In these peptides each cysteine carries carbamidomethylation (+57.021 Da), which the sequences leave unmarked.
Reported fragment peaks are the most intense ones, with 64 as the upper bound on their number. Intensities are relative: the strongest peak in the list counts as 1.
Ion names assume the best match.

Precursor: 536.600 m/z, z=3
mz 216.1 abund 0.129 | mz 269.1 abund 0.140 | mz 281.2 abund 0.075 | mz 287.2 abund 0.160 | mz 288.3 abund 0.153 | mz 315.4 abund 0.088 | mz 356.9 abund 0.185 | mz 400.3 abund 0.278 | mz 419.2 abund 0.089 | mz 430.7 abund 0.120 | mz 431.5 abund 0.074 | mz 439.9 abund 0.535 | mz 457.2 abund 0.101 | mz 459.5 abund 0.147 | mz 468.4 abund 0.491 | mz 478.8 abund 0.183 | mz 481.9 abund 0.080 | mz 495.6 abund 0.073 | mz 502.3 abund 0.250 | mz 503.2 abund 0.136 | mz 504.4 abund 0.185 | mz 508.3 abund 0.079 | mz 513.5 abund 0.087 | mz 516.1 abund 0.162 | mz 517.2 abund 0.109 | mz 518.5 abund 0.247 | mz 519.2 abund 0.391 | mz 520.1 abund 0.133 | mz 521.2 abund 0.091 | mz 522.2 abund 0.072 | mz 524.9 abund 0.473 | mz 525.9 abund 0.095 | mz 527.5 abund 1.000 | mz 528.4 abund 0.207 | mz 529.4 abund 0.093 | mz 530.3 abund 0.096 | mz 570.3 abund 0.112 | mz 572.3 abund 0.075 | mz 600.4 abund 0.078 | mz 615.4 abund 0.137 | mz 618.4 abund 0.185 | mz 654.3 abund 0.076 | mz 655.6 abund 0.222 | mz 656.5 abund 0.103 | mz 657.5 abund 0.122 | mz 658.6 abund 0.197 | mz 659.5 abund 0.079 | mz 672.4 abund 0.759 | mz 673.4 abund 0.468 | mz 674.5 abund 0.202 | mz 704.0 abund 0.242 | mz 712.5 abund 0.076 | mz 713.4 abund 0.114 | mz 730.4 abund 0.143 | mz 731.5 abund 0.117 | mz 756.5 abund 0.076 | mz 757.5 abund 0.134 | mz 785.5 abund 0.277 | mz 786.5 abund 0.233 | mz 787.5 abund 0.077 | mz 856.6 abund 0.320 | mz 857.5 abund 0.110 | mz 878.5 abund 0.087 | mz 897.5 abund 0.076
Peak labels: 356.9 = b7-18^2+; 439.9 = y7^2+; 468.4 = y8^2+; 519.2 = y9^2+; 572.3 = b5; 600.4 = y5-18; 618.4 = y5; 712.5 = b7-18; 730.4 = b7; 878.5 = y7
Match: CIINATGPYTDNIR [probable]
Formula: C68H110N20O23S
Theoretical neutral mass: 1606.7773 Da
Bonds covered: 4 of 13
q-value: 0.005
Measured neutral mass: 1606.778 Da

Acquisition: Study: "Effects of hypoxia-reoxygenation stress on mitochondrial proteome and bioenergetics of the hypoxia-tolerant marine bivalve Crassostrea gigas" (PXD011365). The sample material stems from Magallana gigas. The sample: material: gill mitochondria; extract: phosphoprotein-enriched mitochondrial proteins. Enzyme used for proteolysis: trypsin. MS2 resolution: low (0.5 m/z tolerance).